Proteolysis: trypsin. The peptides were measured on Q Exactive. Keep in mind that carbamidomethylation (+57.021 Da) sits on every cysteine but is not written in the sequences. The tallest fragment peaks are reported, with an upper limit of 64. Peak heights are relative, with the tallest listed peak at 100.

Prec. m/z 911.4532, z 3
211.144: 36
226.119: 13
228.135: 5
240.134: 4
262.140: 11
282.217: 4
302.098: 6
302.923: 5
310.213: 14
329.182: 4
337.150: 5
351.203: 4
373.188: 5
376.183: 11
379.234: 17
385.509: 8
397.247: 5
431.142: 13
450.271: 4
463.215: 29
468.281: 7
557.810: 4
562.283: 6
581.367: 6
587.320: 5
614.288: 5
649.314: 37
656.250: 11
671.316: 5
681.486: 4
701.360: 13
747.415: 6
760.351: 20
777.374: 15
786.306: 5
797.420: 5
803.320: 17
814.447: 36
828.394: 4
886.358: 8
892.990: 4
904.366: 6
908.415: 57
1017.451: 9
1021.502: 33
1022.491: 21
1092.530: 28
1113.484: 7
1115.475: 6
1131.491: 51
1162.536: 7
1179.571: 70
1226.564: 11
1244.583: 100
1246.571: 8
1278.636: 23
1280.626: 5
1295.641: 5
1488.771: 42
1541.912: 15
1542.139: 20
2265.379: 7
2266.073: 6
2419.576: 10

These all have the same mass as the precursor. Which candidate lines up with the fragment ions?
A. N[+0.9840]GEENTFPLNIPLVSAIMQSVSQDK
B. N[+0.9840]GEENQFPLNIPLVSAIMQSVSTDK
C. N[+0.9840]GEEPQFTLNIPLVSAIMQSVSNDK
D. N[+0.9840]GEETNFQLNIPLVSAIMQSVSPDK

C, N[+0.9840]GEEPQFTLNIPLVSAIMQSVSNDK.

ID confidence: very high
Fragment matches: 262.140 y2 +DK, 376.183 y3 +N, 463.215 y4 +S, 562.283 y5 +V, 649.314 y6 +S, 777.374 y7 +Q, 908.415 y8 +M, 1021.502 y9 +I, 1092.530 y10 +A, 1179.571 y11 +S, 1278.636 y12 +V, 1488.771 y14 +PL, 302.098 b3 +N[+0.9840]GE, 431.142 b4 +E, 656.250 b6 +PQ, 803.320 b7 +F, 904.366 b8 +T, 1017.451 b9 +L, 1131.491 b10 +N, 1244.583 b11 +I, 760.351 y7-NH3, 1162.536 y11-NH3, 886.358 b8-H2O, 1113.484 b10-H2O, 1226.564 b11-H2O, 211.144 int. IP, 226.119 int. PQ, 228.135 int. LN, 310.213 int. PLV, 329.182 int. TLN, 373.188 int. PQF, 397.247 int. PLVS, 468.281 int. PLVSA, 581.367 int. PLVSAI, 587.320 int. PQFTL, 701.360 int. PQFTLN